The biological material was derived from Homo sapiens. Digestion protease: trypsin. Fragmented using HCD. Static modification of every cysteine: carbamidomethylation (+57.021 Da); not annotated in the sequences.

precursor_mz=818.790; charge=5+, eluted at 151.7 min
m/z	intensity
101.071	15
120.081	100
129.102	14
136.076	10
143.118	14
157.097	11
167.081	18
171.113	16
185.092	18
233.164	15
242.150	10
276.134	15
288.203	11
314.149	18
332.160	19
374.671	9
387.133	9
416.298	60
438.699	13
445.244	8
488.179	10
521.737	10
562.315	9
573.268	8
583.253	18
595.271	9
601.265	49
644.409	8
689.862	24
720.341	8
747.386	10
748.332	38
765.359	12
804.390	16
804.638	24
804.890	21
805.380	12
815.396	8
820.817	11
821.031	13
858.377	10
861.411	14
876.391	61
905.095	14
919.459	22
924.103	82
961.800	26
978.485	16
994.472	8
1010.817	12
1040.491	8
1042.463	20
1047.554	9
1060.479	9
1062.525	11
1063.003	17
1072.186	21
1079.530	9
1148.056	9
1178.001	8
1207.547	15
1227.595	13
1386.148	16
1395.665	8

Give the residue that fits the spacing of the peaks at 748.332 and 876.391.
Measured gap 128.059 versus residue mass 128.059: a match to glutamine (Q).

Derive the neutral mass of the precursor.
4088.914 Da = 5 × (m/z − 1.00728).

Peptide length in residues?
A total of 35 residues.

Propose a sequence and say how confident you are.
CPETLFQPSFIGMESAGIHETTYN(deam)SIMKCDIDIRK (confidence 0.95)

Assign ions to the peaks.
101.07 imm Q, 120.08 imm F, 129.10 y1-18, 136.08 imm Y, 143.12 internal-IG-28, 157.10 internal-PS-28, 167.08 internal-PS-18, 171.11 internal-IG, 185.09 internal-PS, 242.15 internal-AGI, 276.13 internal-FQ, 314.15 internal-PSF-18, 332.16 internal-PSF, 387.13 b3, 416.30 y3, 445.24 internal-PSFI, 488.18 b4, 573.27 a5, 583.25 b5-18, 601.27 b5, 644.41 y5, 689.86 y11(2+), 720.34 a6, 747.39 y12(2+), 748.33 b6, 858.38 b7-18, 861.41 y22(3+), 876.39 b7, 905.10 y23(3+), 919.46 y7, 924.10 y24(3+), 961.80 y25(3+), 994.47 y16(2+), 1010.82 y26(3+), 1042.46 b9-18, 1047.55 y8, 1060.48 b9, 1063.00 y17(2+), 1072.19 y28(3+), 1148.06 y19(2+), 1207.55 b10

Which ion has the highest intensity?
The m/z 120.081 peak is imm F, meaning the immonium ion of phenylalanine.

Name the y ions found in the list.
y3, y5, y7, y8, y11, y12, y16, y17, y19, y22, y23, y24, y25, y26 and y28.